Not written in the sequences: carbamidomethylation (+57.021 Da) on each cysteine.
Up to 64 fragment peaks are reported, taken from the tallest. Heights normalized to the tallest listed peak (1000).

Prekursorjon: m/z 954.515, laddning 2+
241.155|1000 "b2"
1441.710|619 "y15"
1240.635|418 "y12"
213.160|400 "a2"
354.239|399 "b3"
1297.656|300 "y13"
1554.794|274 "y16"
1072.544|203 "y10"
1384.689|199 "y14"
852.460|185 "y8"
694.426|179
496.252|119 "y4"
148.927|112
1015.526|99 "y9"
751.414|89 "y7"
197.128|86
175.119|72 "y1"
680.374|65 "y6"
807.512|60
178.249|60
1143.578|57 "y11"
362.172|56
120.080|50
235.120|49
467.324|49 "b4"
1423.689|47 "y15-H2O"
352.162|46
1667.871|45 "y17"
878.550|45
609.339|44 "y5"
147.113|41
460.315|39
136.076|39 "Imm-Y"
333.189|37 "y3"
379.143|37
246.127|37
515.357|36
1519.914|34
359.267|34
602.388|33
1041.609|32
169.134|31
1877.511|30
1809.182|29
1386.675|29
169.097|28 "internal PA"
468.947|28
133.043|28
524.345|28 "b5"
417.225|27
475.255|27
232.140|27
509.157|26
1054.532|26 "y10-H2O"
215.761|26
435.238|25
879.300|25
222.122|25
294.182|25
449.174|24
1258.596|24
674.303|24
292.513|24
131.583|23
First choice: (+26.02)-TLIIGSGPAGYTAAIYASR
Confidence in the match: 85%
Modifications: an acetaldehyde adduct on the N-terminus; Calculated monoisotopic mass: 1907.0153 Da; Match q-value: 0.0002; Measured neutral mass: 1907.015 Da

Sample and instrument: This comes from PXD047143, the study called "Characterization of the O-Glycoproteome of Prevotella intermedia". The sample comes from Prevotella intermedia ATCC 25611 = DSM 20706. Sample conditions: strain: ATCC 25611. The peptides result from digestion with trypsin. Data acquired on Orbitrap Fusion Lumos.